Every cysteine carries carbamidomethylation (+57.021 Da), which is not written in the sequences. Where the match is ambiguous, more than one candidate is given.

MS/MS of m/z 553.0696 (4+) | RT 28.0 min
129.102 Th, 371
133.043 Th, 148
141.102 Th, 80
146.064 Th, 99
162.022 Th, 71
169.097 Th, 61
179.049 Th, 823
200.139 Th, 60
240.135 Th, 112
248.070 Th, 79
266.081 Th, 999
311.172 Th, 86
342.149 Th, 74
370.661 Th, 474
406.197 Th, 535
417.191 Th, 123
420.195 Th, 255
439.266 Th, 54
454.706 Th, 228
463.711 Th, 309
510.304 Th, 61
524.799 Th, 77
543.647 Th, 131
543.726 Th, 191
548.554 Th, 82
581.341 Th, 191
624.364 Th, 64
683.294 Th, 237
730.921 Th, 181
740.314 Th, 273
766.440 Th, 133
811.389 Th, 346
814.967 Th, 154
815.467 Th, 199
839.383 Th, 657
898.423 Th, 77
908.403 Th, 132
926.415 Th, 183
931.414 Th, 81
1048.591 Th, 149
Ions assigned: y(9) = 1048.591, y(9)^2 = 524.799, y(11)^2 = 624.364, y(14)^2 = 730.921, y(15)^2 = 766.440, y(16)^2 = 814.967, y(16)^3 = 543.647, b(5) = 439.266, b(6) = 510.304, b(7) = 581.341, y(16)^2 13C = 815.467
ID: AAKPAAAPAGGVAKPKVGKSRNY - high
Modifications: none
Molecular formula: C98H165N31O27
Monoisotopic mass: 2208.2491 Da
Mass error: +0.1 ppm
Share of listed intensity explained: 16%
Cleavages seen: 7 of 22
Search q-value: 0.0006
Protein: Large ribosomal subunit protein eL6 (LOC113503104, A0A7E5WJ27)
Measured neutral mass: 2208.249 Da
Order not shown by the fragments: A1-A5, G10-V12, A13-K14, P15-Y23

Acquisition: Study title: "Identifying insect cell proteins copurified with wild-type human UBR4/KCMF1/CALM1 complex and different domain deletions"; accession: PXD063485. This one is from Trichoplusia ni. The sample: strain: High Five cells; material: purified recombinant human UBR4/KCMF1/CALM1 complex with copurified insect proteins; extract: HisTrap affinity and size-exclusion purification. The protease used was Asp-N. Precursors were fragmented using HCD; instrument: Orbitrap Exploris 480.